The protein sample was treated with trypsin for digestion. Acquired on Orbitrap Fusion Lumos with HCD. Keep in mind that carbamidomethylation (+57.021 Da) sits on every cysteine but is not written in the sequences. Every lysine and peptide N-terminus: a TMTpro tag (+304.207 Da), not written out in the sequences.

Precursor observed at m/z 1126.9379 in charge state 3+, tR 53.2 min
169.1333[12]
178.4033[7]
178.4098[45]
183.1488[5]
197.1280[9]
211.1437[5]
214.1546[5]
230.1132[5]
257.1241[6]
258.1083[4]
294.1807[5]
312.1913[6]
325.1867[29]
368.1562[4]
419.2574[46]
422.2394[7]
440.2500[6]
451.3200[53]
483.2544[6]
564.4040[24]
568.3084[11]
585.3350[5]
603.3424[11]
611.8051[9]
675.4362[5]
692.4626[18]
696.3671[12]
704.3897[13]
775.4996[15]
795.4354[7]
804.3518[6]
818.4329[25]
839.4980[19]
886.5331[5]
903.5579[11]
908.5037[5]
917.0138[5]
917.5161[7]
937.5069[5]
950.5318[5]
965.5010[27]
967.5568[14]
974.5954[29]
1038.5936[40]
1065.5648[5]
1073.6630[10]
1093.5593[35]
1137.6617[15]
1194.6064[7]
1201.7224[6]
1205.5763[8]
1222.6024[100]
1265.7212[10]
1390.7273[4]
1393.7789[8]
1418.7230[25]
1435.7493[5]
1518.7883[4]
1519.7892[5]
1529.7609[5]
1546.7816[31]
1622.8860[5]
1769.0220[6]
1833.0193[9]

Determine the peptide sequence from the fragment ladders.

The precursor sits at m/z 1126.9379 with charge 3+, so the neutral mass is 3377.792 Da.

From the C-terminus, the y series, with water plus one proton (19.018) as its origin:
y1 451.3200: +432.3022 = K(+304.21)
y2 564.4040: +113.0840 = L/I
y3 692.4626: +128.0586 = Q
y4 839.4980: +147.0354 = M(+15.99)
y5 967.5568: +128.0588 = Q
y6 1038.5936: +71.0368 = A
y7 1137.6617: +99.0681 = V
y8 1265.7212: +128.0595 = Q
y9 1393.7789: +128.0577 = Q
y11 1622.8860: +229.1071 = perhaps Q + T (order unknown)
y13 1833.0193: +210.1333 = perhaps L/I + P (order unknown)
Spacing between the final y ion and MH+: 1545.78 = a stretch that the mass alone does not identify

b ladder, starting at 1.007 for a proton, read from the N-terminus:
b1 419.2574: +418.2501 = N with the terminal +304.21
b3 603.3424: +184.0850 = perhaps P + S (order unknown)
b4 704.3897: +101.0473 = T
b5 818.4329: +114.0432 = N
b6 965.5010: +147.0681 = F
b7 1093.5593: +128.0583 = Q
b8 1222.6024: +129.0431 = E
b10 1418.7230: +196.1206 = perhaps P + V (order unknown)
b11 1546.7816: +128.0586 = Q

Sequence with mass gaps: N(184.0850 Da)TNFQE(196.1206 Da)Q(210.1333 Da)(229.1071 Da)QQVAQM[Oxidation]QLK. Mass does not tell L from I, so L stands for either.

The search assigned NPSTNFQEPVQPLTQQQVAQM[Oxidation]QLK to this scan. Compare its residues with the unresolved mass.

Gap 184.0850 -> PS (184.085)
Gap 196.1206 -> PV (196.121)
Gap 210.1333 -> PL (210.137)
Gap 229.1071 -> TQ (229.106)
Peptide mass: 3377.790 Da (calculated).

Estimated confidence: almost certain, 99%
Marked peaks:
169.1333: int(PV-CO)
183.1488: int(PL-CO)
197.1280: int(PV)
211.1437: int(PL)
230.1132: int(TQ)
257.1241: int(QQ)
258.1083: int(QE)
294.1807: int(PLT-H2O)
312.1913: int(PLT)
325.1867: int(PVQ)
419.2574: b_1
422.2394: int(PVQP)
440.2500: int(QPLT)
451.3200: y_1
564.4040: y_2
568.3084: int(PLTQQ)
585.3350: b_3-H2O
603.3424: b_3
675.4362: y_3-NH3
692.4626: y_3
696.3671: int(PLTQQQ)
704.3897: b_4
775.4996: y_4-CH4SO
818.4329: b_5
839.4980: y_4
903.5579: y_5-CH4SO
908.5037: y_13-NH3++
917.0138: y_13++
917.5161: y_13++ iso1
937.5069: a_6
950.5318: y_5-NH3
965.5010: b_6
967.5568: y_5
974.5954: y_6-CH4SO
1038.5936: y_6
1065.5648: a_7
1073.6630: y_7-CH4SO
1093.5593: b_7
1137.6617: y_7
1194.6064: a_8
1201.7224: y_8-CH4SO
1205.5763: b_8-NH3
1222.6024: b_8
1265.7212: y_8
1390.7273: a_10
1393.7789: y_9
1418.7230: b_10
1518.7883: a_11
1519.7892: a_11 iso1
1529.7609: b_11-NH3
1546.7816: b_11
1622.8860: y_11
1769.0220: y_13-CH4SO
1833.0193: y_13